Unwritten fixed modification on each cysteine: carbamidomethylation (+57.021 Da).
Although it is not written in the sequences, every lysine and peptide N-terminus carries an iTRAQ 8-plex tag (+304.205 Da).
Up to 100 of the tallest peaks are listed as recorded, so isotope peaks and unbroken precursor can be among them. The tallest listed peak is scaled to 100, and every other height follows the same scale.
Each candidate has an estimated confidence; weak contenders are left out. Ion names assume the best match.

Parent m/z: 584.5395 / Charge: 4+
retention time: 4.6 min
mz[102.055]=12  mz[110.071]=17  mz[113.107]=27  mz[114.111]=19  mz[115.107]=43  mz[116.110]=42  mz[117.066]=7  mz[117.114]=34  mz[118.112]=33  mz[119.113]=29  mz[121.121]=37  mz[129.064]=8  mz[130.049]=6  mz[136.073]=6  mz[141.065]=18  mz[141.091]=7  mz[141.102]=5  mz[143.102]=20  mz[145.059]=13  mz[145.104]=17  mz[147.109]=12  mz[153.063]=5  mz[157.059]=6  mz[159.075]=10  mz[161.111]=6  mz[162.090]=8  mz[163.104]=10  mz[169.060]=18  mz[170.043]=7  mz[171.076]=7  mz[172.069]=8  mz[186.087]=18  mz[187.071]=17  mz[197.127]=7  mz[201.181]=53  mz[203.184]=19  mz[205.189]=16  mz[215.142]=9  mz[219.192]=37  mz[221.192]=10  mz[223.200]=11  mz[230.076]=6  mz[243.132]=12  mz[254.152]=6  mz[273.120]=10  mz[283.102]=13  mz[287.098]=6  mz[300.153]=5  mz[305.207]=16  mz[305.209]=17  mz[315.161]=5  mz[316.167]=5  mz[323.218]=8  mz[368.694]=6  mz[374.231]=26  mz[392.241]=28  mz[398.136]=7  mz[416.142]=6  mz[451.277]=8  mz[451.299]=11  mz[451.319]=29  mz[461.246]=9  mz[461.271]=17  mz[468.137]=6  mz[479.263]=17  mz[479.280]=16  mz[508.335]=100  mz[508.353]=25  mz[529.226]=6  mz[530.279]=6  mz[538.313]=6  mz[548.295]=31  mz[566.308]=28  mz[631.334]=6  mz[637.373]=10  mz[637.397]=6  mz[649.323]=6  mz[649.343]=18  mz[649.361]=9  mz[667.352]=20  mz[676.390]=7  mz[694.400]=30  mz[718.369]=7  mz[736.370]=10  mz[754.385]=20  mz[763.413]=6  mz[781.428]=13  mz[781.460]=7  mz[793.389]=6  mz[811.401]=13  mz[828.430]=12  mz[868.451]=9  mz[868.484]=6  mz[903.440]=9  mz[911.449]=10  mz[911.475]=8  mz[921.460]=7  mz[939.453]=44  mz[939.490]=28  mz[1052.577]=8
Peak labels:
451.319	y1 +K
508.335	y2 +G
637.373	y3 +E
694.400	y4 +G
781.428	y5 +S
868.484	y6 +S
392.241	b1 +S
479.280	b2 +S
566.308	b3 +S
667.352	b4 +T
754.385	b5 +S
811.401	b6 +G
939.453	b7 +Q
676.390	y4-H2O
763.413	y5-H2O
461.271	b2-H2O
548.295	b3-H2O
649.343	b4-H2O
736.370	b5-H2O
793.389	b6-H2O
921.460	b7-H2O
451.277	a2
538.313	a3
273.120	internal-SGQ
287.098	internal-GND
300.153	internal-LEG
416.142	internal-EGND
102.055	Imm-E
305.209	tag ion
113.107	reporter
114.111	reporter
115.107	reporter
116.110	reporter
117.114	reporter
118.112	reporter
119.113	reporter
121.121	reporter
First choice: SSSTSGQLEGNDSSGEGK
Probability correct: 0.99
Also possible: -
Modified residues: only the fixed ones
Error: -4.6 ppm
Bonds covered: 13 of 17
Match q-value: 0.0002
Stretches of unproven order: L8-D12

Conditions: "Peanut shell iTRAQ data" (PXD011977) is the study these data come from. The sample was taken from Arachis hypogaea. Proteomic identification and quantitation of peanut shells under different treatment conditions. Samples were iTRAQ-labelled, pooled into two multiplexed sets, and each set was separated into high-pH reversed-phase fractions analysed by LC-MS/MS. The sample: run type: fraction series; material: shell; extract: high-pH reversed-phase peptide fraction; itraq channels: mixed treatment conditions. The sample was digested using trypsin. Instrument for these spectra: TripleTOF 5600.